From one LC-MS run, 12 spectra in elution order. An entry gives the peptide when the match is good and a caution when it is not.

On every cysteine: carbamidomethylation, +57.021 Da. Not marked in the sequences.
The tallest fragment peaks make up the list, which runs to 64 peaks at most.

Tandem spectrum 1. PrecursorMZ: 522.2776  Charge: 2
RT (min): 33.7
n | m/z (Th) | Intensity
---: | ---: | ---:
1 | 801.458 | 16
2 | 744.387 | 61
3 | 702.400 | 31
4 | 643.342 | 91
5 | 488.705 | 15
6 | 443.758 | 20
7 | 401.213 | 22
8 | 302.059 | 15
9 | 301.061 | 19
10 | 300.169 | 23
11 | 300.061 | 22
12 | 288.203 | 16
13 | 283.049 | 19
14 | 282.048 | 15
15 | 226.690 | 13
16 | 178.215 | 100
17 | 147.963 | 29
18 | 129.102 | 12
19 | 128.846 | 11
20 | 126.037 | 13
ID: GK[GG]TPEEIR
Match confidence: high
Alternatives: none
Modifications: a diglycine remnant of ubiquitin on K2
Bond coverage: 3 of 7
Peaks accounted for: y2 at 288.20; b2 at 300.17; b3 at 401.21; y5 at 643.34; y6 at 744.39

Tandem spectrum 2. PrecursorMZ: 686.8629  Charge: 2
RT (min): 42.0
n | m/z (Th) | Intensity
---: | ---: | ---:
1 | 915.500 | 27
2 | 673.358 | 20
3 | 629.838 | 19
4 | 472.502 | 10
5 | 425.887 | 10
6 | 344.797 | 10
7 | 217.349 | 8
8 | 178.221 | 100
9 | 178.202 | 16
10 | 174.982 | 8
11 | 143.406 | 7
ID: GGETIK[GG]QLQER
Match confidence: high
Alternatives: none
Modifications: a diglycine remnant of ubiquitin on K6
Bond coverage: 3 of 10
Peaks accounted for: y9 2+ at 629.84; y5 at 673.36; y6 at 915.50

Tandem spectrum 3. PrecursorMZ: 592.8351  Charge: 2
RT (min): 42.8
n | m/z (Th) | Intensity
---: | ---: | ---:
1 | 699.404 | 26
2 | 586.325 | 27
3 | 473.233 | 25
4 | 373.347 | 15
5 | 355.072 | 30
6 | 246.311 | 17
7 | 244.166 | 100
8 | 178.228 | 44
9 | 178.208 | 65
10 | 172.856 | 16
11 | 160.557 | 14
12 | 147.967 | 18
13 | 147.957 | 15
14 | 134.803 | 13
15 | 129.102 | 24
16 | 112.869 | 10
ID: GVSK[GG]IIGGDPK
Match confidence: high
Alternatives: none
Modifications: a diglycine remnant of ubiquitin on K4
Bond coverage: 4 of 10
Peaks accounted for: a2 at 129.10; y2 at 244.17; y5 at 473.23; y6 at 586.33; y7 at 699.40

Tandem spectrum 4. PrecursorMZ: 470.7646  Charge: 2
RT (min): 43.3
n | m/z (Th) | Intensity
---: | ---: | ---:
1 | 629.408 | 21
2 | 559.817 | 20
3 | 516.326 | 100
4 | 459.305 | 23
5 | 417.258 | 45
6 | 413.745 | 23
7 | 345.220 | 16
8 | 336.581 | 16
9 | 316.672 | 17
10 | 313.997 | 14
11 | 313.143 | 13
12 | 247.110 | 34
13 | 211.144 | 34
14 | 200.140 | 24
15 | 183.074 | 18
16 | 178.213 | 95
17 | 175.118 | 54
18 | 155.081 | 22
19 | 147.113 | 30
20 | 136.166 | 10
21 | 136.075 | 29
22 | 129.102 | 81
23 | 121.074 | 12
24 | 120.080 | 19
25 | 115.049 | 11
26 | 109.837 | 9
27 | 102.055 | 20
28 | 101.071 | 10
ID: [Gln->pyro-Glu]-QAEIVK[GG]R
Match confidence: very high
Alternatives: none
Modifications: cyclisation to pyroglutamate on the N-terminus and a diglycine remnant of ubiquitin on K6
Bond coverage: 5 of 6
Peaks accounted for: Imm-Q at 101.07; Imm-E at 102.06; a2 at 155.08; y1 at 175.12; b2 at 183.07; y2 at 417.26; y3 at 516.33; y4 at 629.41

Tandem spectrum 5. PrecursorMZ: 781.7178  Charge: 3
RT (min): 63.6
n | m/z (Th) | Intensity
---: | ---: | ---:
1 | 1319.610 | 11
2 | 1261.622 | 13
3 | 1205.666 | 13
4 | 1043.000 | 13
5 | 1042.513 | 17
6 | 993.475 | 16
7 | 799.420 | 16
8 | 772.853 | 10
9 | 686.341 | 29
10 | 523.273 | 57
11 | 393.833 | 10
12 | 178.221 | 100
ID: MKVELCSFSGYK[GG]IYPGHGR
Match confidence: high
Alternatives: none
Modifications: a diglycine remnant of ubiquitin on K12
Bond coverage: 5 of 18
Peaks accounted for: y5 at 523.27; y6 at 686.34; b12 2+ at 772.85; y7 at 799.42; y17 2+ at 1042.51; y10 at 1261.62

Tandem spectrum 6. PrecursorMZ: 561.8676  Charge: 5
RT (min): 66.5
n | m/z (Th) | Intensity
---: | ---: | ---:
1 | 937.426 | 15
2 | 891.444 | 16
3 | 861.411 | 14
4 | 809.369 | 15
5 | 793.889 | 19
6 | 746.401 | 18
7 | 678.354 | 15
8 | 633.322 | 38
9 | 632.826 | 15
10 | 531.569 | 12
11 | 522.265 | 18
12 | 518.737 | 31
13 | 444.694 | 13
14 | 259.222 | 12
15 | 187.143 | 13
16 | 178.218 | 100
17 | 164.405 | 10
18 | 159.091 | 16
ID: TDGHPVMAAGSPCGHIGLWDLEDK[GG]K
Match confidence: low
Alternatives: TDGHPVMAAGSPCGHIGLWDLEDKK[GG], very low
Positional isomers that this scan does not fully resolve.
Peaks accounted for (first sequence): Imm-W at 159.09; y4 at 633.32; y5 at 746.40; b8 at 809.37; y14 2+ at 891.44; b10 at 937.43

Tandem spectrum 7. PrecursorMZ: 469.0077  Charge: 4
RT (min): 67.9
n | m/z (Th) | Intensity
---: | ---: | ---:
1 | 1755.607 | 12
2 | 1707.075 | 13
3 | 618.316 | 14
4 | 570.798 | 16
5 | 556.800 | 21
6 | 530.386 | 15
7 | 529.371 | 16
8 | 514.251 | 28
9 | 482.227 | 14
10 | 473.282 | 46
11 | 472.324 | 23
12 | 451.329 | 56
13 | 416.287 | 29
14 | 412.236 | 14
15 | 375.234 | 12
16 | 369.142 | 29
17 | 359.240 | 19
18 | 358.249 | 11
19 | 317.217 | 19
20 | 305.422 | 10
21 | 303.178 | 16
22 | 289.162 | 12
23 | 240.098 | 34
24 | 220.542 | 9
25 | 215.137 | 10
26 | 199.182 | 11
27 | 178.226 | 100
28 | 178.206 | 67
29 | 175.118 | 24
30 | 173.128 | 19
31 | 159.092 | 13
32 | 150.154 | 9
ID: K[GG]LFNESHGIFLGLQR
Match confidence: high
Alternatives: none
Modifications: a diglycine remnant of ubiquitin on K1
Bond coverage: 5 of 14
Peaks accounted for: y1 at 175.12; y2 at 303.18; y4 at 473.28; b8 2+ at 514.25; b9 2+ at 570.80

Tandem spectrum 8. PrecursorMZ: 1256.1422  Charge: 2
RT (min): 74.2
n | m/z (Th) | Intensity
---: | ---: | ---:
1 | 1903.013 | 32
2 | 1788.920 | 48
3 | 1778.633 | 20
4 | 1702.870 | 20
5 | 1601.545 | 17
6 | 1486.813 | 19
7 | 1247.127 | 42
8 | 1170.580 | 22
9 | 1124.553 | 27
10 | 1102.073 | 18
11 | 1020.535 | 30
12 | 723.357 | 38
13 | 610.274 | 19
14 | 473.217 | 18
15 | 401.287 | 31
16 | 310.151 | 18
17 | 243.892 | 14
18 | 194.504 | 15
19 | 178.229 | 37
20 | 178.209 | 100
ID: ATHYHLSSQVQEMAGK[GG]IDLLR
Match confidence: high
Alternatives: none
Modifications: a diglycine remnant of ubiquitin on K16
Bond coverage: 7 of 20
Peaks accounted for: b3 at 310.15; y3 at 401.29; b4 at 473.22; b5 at 610.27; b6 at 723.36; b10 at 1124.55; precursor-H2O 2+ at 1247.13; y12 at 1486.81; y15 at 1788.92

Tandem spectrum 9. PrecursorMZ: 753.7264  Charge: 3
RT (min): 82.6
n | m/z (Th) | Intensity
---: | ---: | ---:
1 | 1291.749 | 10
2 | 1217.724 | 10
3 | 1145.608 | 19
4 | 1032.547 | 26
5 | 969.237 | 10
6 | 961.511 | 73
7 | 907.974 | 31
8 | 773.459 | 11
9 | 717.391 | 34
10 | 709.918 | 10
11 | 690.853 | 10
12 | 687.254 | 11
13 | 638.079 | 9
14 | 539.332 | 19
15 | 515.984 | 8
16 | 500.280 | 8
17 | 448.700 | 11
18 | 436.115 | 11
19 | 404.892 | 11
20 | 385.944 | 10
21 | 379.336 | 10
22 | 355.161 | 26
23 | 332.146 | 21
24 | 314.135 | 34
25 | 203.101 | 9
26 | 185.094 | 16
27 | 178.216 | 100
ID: TTELPAADPFALAPFPSK[GG]SGK
Match confidence: high
Alternatives: none
Modifications: a diglycine remnant of ubiquitin on K18
Bond coverage: 6 of 20
Peaks accounted for: b2-H2O at 185.09; b2 at 203.10; b3-H2O at 314.14; b3 at 332.15; PAAD internal at 355.16; y6 at 717.39; y17 2+ at 907.97; y8 at 961.51; y9 at 1032.55

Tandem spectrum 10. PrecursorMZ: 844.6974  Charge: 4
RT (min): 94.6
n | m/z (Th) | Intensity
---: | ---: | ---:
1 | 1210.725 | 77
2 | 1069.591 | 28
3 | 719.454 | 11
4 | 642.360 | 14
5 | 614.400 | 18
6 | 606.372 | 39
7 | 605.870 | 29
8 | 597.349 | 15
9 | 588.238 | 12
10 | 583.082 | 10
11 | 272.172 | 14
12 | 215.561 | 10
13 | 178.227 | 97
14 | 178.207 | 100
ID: NGPGFHNDIDSNSTIQEILIPASK[GG]VGLVIGR
Match confidence: low
Alternatives: none
Peaks accounted for: y11-NH3 2+ at 597.35; y11 2+ at 605.87; y11 2+ 13C at 606.37; y6 at 614.40; y11 at 1210.73

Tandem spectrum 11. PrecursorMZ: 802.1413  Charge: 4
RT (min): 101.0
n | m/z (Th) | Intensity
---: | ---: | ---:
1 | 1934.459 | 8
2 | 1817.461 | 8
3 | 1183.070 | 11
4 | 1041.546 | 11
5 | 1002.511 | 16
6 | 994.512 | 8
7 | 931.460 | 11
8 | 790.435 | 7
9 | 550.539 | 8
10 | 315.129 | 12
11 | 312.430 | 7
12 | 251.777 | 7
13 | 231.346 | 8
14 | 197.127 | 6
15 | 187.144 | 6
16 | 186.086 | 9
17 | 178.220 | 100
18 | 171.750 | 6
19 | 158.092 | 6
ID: NAEIGNK[GG]DFELDVLEEAYTTEHWLVR
Match confidence: low
Alternatives: none
Peaks accounted for: a2 at 158.09; b2 at 186.09; b3 at 315.13; y8 at 1041.55; y19 2+ at 1183.07

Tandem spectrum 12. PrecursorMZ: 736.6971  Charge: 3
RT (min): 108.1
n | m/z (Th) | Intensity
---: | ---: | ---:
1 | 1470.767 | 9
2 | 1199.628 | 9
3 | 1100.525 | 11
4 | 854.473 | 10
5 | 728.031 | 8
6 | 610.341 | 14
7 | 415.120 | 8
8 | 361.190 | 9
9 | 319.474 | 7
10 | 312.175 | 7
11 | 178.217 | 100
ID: MSGIYWGLTVMDLMGQLHR
Match confidence: high
Alternatives: none
Modifications: none
Bond coverage: 5 of 18
Peaks accounted for: y2 at 312.18; y5 at 610.34; y7 at 854.47; y9 at 1100.53; y13 at 1470.77

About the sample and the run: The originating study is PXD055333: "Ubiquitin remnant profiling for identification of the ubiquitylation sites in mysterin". The analysed material came from Homo sapiens. The study maps ubiquitylation sites in the ubiquitin ligase mysterin by ubiquitin remnant (K-ε-GG) profiling. HEK293T cells transiently expressed FLAG-tagged wild-type mysterin or its RING finger, RZ finger, ATPase, or combined mutants, or an empty mock control, each in duplicate. Enzymatic digestion was performed using trypsin. Recorded with HCD fragmentation (instrument: Orbitrap Fusion Lumos).